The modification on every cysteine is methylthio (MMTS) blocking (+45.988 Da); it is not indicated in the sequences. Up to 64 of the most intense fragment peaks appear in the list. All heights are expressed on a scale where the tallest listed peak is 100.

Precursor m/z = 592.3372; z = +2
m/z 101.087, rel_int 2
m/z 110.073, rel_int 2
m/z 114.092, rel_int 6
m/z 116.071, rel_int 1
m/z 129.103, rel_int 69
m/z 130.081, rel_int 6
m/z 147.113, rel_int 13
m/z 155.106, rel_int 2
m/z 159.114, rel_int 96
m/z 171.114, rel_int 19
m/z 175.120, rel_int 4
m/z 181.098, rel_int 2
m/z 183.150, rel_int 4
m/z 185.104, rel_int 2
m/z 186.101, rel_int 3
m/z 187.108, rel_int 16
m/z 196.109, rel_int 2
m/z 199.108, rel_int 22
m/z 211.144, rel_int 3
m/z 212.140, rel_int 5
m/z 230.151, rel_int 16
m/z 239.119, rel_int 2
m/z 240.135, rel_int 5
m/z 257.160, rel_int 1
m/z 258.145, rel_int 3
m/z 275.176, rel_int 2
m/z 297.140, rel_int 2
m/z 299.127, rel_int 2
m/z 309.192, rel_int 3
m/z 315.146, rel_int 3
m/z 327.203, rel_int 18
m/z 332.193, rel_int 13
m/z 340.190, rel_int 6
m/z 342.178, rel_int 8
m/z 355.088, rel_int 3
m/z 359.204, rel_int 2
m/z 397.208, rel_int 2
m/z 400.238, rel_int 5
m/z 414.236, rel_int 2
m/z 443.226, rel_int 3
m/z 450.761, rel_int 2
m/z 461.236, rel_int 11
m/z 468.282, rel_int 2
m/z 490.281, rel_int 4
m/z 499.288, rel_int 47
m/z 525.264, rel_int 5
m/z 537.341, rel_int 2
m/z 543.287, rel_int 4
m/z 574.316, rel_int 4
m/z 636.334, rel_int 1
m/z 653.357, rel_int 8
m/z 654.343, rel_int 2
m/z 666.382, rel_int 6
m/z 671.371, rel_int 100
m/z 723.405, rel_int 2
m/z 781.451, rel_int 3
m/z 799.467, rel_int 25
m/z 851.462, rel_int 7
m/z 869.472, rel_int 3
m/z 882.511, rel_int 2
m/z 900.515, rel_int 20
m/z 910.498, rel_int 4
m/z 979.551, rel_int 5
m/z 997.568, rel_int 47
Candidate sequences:
- SVPTKPIEGQK [0.99]
Molecular formula: C52H90N14O17 | Calculated mass: 1182.6608 Da | Share of listed intensity explained: 88% | Bond coverage: 8 of 10 | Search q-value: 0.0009 | Measured neutral mass: 1182.660 Da
Peak annotations: 129.103 = y1-H2O, 147.113 = y1, 159.114 = a2, 171.114 = internal-PT-CO, 181.098 = internal-PT-H2O, 183.150 = internal-PI-CO, 187.108 = b2, 199.108 = internal-PT, 211.144 = internal-PI, 212.140 = internal-TK-H2O, 230.151 = internal-TK, 257.160 = y2-H2O, 258.145 = y2-NH3, 309.192 = internal-PTK-H2O, 327.203 = internal-PTK, 332.193 = y3, 397.208 = internal-PIEG, 400.238 = y7^2, 443.226 = y4-H2O, 450.761 = y8^2, 461.236 = y4, 468.282 = internal-KPIE, 490.281 = y9-H2O^2, 499.288 = y9^2, 525.264 = internal-PIEGQ, 537.341 = internal-PTKPI, 574.316 = y5, 653.357 = y6-H2O, 654.343 = y6-NH3, 666.382 = internal-PTKPIE, 671.371 = y6, 781.451 = y7-H2O, 799.467 = y7, 882.511 = y8-H2O, 900.515 = y8, 979.551 = y9-H2O, 997.568 = y9

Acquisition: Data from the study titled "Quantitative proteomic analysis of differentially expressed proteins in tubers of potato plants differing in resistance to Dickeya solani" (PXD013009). The sample was obtained from Solanum tuberosum. Conditions of this sample: material: tuber tissue. Cleavage enzyme: trypsin. Instrument used: Q Exactive.